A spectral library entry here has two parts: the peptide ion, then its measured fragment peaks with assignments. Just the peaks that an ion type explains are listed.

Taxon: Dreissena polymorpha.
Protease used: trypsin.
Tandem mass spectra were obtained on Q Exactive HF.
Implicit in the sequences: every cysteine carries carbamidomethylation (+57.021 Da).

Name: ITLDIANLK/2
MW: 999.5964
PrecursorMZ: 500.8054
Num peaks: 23
84.081 12 immonium K-17
86.097 100 immonium L/I
87.056 1 immonium N
129.103 11 y1-18
130.087 2 y1-17
147.113 5 y1
187.144 20 a2
197.128 7 b2-18
201.123 2 int(LD-28)
215.139 8 b2
228.133 2 int(NL)
229.119 2 int(LD)
260.197 2 y2
299.171 2 int(IAN)
330.166 3 int(TLD)
357.214 2 y3-17
374.239 4 y3
414.202 2 int(DIAN)
428.249 2 y4-17
445.277 5 y4
558.362 8 y5
786.468 8 y7
887.519 6 y8
P(correct): 98%

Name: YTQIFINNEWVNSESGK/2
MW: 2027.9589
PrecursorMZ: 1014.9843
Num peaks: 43
147.113 10 y1
159.091 7 immonium W
187.108 9 y2-17
202.082 8 int(NS)
204.134 24 y2
214.154 24 int(QI-28)
230.115 35 int(TQ)
233.165 7 int(IF-28)
237.123 19 a2
242.149 24 int(QI)
244.093 8 int(NE)
247.108 38 b2-18
261.159 20 int(IF)
265.118 9 b2
291.167 43 y3
343.197 11 int(TQI)
358.135 25 int(NNE)
375.165 81 b3-18
393.177 75 b3
420.208 8 y4
471.219 9 int(INNE)
478.266 8 a4
506.259 30 b4
507.245 41 y5
544.215 9 int(NNEW)
604.255 11 y6-17
621.283 100 y6
635.315 7 b5-18
653.326 11 b5
702.344 8 y7-18
720.349 54 y7
888.416 7 y8-18
906.433 49 y8
1017.466 10 y9-18
1035.477 12 y9
1149.522 20 y10
1150.517 21 y10 13C
1246.537 9 y11-17
1263.567 69 y11
1376.638 49 y12
1506.707 8 y13-17
1523.704 59 y13
1636.776 12 y14
P(correct): 99%

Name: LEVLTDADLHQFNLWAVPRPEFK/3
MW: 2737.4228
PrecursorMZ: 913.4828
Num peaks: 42
197.129 4 int(VP)
201.123 5 int(EV-28)
213.159 6 int(VL)
215.139 42 a2
229.118 3 int(EV)
243.134 100 b2
251.151 3 int(LH)
254.161 4 int(PR)
266.124 4 int(HQ)
294.181 7 y2
314.210 3 a3
342.202 34 b3
379.207 2 int(LHQ)
387.219 1 y6^2+
403.146 2 int(TDAD)
455.288 1 b4
520.277 5 y4
527.236 1 int(HQFN)
756.411 4 y6-17
773.431 52 y6
872.497 20 y7
876.452 2 y14-17^2+
884.968 8 y14^2+
941.516 2 y15^2+
943.537 36 y8
1034.541 4 y17^2+
1083.542 1 y18-17^2+
1092.058 6 y18^2+
1129.617 26 y9
1134.073 4 y19-17^2+
1142.586 11 y19^2+
1190.607 4 y20-17^2+
1199.120 9 y20^2+
1248.648 6 y21^2+
1339.707 2 y11-17
1356.741 12 y11
1496.741 2 b13
1503.810 18 y12
1609.815 2 b14
1614.839 3 y13-17
1631.873 15 y13
1768.932 7 y14
P(correct): 99%

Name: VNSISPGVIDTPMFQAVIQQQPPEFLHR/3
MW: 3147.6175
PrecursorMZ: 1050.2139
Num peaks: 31
254.150 13 int(PGV)
270.142 4 int(SIS-18)
283.140 37 b3-18
288.155 4 int(SIS)
301.152 27 b3
312.176 11 y2
427.219 4 int(IDTP)
448.243 5 y7^2+
482.262 11 int(PGVID)
483.257 5 b5-18
484.239 4 b5-17
572.332 10 y4
798.428 8 y6
878.452 9 y7-17
895.480 100 y7
1006.520 5 y8-17
1023.531 20 y8
1084.056 4 y18^2+
1151.593 15 y9
1262.630 5 y10-17
1279.653 26 y10
1324.682 4 y23^2+
1325.178 10 y23^2+ 13C
1392.738 23 y11
1491.790 5 y12
1492.790 5 y12 13C
1562.833 10 y13
1563.839 11 y13 13C
1690.895 11 y14
1837.961 5 y15
2066.068 18 y17
P(correct): 99%

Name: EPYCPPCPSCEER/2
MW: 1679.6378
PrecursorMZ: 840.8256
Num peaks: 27
133.043 20 immonium C(cam)
136.076 51 immonium Y
175.119 10 y1
199.107 4 a2
209.092 7 b2-18
227.102 3 b2
230.095 3 int(CP-28)
233.129 8 int(PY-28)
258.091 6 int(CP)
261.122 3 int(PY)
296.107 3 int(YC-28)
304.162 9 y2
324.100 2 int(YC)
355.143 9 int(CPP)
372.156 3 b3-18
421.153 3 int(PYC)
469.180 2 y7^2+
517.706 7 y8^2+
550.196 2 b4
566.231 51 y9^2+
760.296 3 y6-17
777.321 37 y6
937.350 8 y7
1034.402 41 y8
1131.455 100 y9
1291.490 9 y10
1454.557 7 y11
P(correct): 99%

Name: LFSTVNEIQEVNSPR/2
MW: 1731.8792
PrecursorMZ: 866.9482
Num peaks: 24
120.081 55 immonium F
175.119 18 y1
233.164 45 a2
235.108 4 int(FS)
244.091 6 int(NE)
255.146 4 y2-17
261.160 38 b2
272.171 17 y2
330.182 5 b3-18
357.179 5 int(NEI)
359.203 12 y3
431.229 15 b4-18
473.247 15 y4
572.316 19 y5
701.358 24 y6
812.399 7 y7-17
829.416 65 y7
942.498 55 y8
1071.544 28 y9
1168.555 13 y10-17
1185.589 100 y10
1284.664 28 y11
1385.696 18 y12
1472.737 33 y13
P(correct): 99%